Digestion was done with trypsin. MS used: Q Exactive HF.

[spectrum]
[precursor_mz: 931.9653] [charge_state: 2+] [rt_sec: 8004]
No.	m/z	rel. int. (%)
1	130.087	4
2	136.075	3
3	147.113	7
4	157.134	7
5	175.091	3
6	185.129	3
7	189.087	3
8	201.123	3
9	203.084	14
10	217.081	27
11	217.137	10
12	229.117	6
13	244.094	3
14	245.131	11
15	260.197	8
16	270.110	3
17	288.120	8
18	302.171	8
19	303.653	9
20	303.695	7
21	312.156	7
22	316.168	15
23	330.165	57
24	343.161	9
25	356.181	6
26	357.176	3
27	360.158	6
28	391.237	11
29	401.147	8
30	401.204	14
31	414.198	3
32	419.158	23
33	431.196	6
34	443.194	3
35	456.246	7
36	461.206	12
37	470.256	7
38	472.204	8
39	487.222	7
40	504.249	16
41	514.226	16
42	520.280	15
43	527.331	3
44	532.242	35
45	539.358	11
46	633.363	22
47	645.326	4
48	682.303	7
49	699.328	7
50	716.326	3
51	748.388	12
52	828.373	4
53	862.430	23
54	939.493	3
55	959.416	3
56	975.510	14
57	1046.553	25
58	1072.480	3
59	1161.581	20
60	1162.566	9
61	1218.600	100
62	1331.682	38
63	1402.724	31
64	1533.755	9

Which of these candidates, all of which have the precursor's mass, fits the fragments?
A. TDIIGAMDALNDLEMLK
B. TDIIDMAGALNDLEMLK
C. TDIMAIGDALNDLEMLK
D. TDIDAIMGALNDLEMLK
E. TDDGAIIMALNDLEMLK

C (TDIMAIGDALNDLEMLK). Matched b and y ions: 13 for A, 12 for B, 19 for C, 12 for D and 10 for E.

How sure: 0.99
Explained peaks:
1218.60  y11
330.17  b3
1331.68  y12
532.24  b5
1402.72  y13
217.08  b2
1046.55  y9
862.43  y7
633.36  y5
1161.58  y10
504.25  a5
316.17  internal-IMA
520.28  y4
203.08  internal-MA
975.51  y8
461.21  b4
748.39  y6
245.13  internal-IM
391.24  y3
217.14  internal-IM-CO
1533.76  y14
343.16  internal-LND
302.17  a3
260.20  y2
472.20  internal-NDLE
312.16  b3-H2O
157.13  internal-AI-CO
147.11  y1
456.25  internal-LNDL
360.16  internal-DIM
431.20  internal-DIMA
229.12  internal-DI
130.09  y1-NH3
645.33  b6
201.12  internal-DI-CO
185.13  internal-AI
414.20  internal-DALN
189.09  a2
244.09  internal-GDA
357.18  internal-AIGD
175.09  internal-MA-CO
443.19  b4-H2O